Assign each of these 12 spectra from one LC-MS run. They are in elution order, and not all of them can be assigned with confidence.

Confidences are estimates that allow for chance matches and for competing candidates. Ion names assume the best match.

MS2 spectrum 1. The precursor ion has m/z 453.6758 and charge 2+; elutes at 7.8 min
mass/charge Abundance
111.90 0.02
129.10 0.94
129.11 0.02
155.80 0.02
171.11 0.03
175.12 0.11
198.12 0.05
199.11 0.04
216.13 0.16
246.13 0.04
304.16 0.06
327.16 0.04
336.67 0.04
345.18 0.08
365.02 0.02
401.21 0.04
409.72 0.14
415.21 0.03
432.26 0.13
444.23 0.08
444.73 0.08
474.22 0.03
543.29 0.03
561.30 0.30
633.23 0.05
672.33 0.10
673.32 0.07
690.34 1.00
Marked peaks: -
Likeliest peptide: no reliable match

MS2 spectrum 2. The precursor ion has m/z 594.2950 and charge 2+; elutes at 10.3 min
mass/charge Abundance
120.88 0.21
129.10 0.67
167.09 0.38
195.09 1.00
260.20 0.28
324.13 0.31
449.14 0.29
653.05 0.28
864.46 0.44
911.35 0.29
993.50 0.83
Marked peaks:
b2+	195.09
y10+	993.50
y1-H2O+	129.10
y9+	864.46
a2+	167.09
b3+	324.13
y2+	260.20
Likeliest peptide: GHENTGFGGALK [90%]
Mods: none
Calculated monoisotopic mass: 1186.5731 Da
Bonds covered: 3 of 11
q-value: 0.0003

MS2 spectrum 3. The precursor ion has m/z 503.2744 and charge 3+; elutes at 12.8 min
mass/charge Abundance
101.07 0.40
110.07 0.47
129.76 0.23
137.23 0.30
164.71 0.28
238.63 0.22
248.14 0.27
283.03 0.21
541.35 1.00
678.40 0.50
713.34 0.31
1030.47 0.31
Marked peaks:
y5+	541.35
y6+	678.40
H immonium	110.07
a1+	101.07
b6-H2O+	713.34
a2+	248.14
Likeliest peptide: QFVQNNVHPAVVR [60%] / something unlisted [40%]

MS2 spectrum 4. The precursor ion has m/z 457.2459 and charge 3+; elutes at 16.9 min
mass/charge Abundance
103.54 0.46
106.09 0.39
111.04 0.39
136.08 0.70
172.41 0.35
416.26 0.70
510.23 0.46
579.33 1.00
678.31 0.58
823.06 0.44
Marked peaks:
y5+	579.33
Y immonium	136.08
y4+	416.26
b7+	678.31
b5+	510.23
Likeliest peptide: VHTGDPAIYGAIR [90%]
Mods: none
Calculated monoisotopic mass: 1368.7150 Da
Bonds covered: 4 of 12
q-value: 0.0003

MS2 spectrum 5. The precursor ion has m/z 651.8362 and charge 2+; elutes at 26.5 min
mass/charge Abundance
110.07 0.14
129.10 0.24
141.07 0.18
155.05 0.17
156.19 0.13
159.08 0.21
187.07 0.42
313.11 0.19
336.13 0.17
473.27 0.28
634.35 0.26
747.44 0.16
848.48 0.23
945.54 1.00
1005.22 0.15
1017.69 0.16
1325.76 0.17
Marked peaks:
y8+	945.54
b2+	187.07
y8++	473.27
y5+	634.35
y1-H2O+	129.10
y7+	848.48
a2+	159.08
y6+	747.44
Likeliest peptide: GEGNPTISTLWK [90%]
Mods: none
Calculated monoisotopic mass: 1301.6616 Da
Bonds covered: 5 of 11
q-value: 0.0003

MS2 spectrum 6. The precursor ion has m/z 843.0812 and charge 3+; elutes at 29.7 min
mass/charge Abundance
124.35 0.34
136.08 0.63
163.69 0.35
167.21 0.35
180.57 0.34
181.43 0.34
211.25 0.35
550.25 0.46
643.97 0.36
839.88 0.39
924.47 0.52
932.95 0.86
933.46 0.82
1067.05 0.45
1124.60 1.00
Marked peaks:
y11+	1124.60
y17++	932.95
Y immonium	136.08
y9+	924.47
b5+	550.25
Likeliest peptide: VGTEYIYEGDYISLDGSAGKVYK [60%] / something unlisted [40%]

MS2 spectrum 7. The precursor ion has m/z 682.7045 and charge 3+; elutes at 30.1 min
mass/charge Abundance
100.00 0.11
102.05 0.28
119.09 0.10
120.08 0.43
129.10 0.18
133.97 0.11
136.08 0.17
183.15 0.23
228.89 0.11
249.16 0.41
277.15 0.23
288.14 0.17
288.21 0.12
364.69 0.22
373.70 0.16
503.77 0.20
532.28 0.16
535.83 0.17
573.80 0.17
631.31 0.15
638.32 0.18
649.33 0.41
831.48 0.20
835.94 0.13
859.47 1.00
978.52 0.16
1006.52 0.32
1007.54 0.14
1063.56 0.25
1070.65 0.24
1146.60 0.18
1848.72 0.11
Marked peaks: -
Likeliest peptide: unidentified

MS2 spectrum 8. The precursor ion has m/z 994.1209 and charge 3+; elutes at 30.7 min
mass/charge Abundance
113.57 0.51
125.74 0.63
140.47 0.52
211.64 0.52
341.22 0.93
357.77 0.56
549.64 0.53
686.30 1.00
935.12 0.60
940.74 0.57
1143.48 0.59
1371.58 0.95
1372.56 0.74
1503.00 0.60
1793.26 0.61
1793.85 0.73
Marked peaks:
y11++	686.30
y11+	1371.58
y3+	341.22
y9+	1143.48
Likeliest peptide: YAEEALKYNLDGLEPMEDYEEHPPK [60%] / something unlisted [40%]

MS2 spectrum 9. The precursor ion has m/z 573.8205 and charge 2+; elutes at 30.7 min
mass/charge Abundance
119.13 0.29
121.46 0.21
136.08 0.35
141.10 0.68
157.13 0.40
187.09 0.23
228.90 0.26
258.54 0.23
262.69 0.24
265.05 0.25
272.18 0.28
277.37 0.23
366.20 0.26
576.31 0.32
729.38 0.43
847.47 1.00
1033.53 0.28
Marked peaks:
y8+	847.47
y5+	576.31
y9+	1033.53
a2+	272.18
Likeliest peptide: IWGTLAMNLK [90%]
Mods: none
Calculated monoisotopic mass: 1145.6267 Da
Bonds covered: 3 of 9
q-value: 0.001

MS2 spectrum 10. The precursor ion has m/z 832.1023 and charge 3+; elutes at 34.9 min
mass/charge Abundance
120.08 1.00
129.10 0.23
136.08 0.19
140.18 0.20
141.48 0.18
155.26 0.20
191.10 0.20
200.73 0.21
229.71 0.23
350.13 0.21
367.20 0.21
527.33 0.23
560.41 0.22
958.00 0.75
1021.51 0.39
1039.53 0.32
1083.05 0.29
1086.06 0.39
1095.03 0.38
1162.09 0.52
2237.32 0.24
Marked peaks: -
Likeliest peptide: no reliable match

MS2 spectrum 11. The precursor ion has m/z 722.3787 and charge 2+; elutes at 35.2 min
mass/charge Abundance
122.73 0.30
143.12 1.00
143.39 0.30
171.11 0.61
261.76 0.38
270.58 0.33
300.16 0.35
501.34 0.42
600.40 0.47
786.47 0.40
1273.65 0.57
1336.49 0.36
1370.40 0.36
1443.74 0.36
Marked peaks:
a2+	143.12
b2+	171.11
y11+	1273.65
y6+	600.40
y5+	501.34
b3+	300.16
Likeliest peptide: AVEENDWVAALVK [90%]
Mods: none
Calculated monoisotopic mass: 1442.7405 Da
Bonds covered: 4 of 12
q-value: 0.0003

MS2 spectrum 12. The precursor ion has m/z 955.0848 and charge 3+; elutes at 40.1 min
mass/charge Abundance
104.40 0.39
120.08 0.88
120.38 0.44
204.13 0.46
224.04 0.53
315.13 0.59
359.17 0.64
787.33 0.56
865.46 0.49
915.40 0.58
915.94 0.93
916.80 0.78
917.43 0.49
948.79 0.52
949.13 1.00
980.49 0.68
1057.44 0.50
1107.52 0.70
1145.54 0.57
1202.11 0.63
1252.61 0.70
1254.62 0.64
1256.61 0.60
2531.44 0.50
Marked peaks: -
Likeliest peptide: unassigned

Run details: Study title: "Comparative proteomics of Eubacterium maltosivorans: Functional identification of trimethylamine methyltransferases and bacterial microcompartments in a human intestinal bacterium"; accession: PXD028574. Source species: Eubacterium maltosivorans. Eubacterium maltosivorans, a human gut bacterium, was grown on different quaternary amines (carnitine, choline, betaine) and a further condition to identify proteins such as trimethylamine methyltransferases and bacterial microcompartment proteins involved in their degradation. Each condition was done in two biological replicates and analysed by shotgun proteomics. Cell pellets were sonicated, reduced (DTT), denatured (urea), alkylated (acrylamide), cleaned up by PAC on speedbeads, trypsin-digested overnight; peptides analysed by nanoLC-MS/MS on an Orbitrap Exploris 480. Sample details: material: cells; medium: basal medium with 2.5 g/L peptone and 2.5 g/L yeast extract; treatment: carnitine; dose: 20 mM; time: late exponential phase. Protein digestion was performed with trypsin. Instrument and fragmentation method: Orbitrap Exploris 480, HCD.